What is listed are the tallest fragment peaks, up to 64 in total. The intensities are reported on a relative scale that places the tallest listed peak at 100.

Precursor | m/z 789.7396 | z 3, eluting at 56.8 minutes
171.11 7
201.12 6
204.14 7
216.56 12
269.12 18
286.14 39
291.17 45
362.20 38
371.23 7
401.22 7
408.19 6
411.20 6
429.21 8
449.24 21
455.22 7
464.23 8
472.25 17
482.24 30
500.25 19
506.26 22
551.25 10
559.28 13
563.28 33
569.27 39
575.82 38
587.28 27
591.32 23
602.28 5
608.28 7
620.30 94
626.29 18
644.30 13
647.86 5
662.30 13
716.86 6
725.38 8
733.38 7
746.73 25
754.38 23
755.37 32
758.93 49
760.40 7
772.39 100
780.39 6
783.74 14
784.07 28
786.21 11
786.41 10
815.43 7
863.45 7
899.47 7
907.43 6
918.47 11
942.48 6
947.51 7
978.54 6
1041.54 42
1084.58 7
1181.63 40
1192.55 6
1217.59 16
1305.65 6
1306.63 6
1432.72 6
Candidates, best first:
- ERPTSAIYPSDSFRQSLLGSR (90%)
Modified residues: none; Theoretical neutral mass: 2366.1979 Da; From protein: Rho guanine nucleotide exchange factor 2 (Arhgef2, Q60875); Position in protein: 118-138; Organism: Mus musculus; Order taken from the database: P3-T4, I7-Y8, P9-D11, S12-R21
Interpreted peaks: y19^2+ at 1041.54 | b5^2+ at 286.14 | y10^2+ at 575.82 | precursor-NH3^3+ at 784.07 | y20^3+ at 746.73 | b2-NH3 at 269.12 | b11 at 1217.59 | precursor-H2O^3+ at 783.74 | b12-NH3^2+ at 644.30 | b8 at 918.47 | y13^2+ at 725.38 | y15^2+ at 863.45 | internal-SLLG at 371.23 | y17^2+ at 942.48 | y13-NH3^2+ at 716.86 | y13-NH3 at 1432.72

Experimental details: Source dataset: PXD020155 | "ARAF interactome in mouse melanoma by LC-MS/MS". Organism(s): Mus musculus. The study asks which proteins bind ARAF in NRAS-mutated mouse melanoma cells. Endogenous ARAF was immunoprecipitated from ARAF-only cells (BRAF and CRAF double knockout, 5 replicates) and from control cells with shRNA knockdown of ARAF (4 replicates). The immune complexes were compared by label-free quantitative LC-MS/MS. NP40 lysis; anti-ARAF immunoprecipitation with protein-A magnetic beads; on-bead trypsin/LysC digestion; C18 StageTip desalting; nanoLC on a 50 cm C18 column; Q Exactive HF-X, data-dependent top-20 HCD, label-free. Conditions of this sample: strain: NRAS-mutated mouse melanoma cells; material: cultured melanoma cells; medium: HAM F-12 with 10% fetal bovine serum; extract: anti-ARAF immunoprecipitation, on-bead tryptic digest. The proteins underwent trypsin digestion. Peptides were fragmented with HCD and the spectra were recorded on Q Exactive HF-X.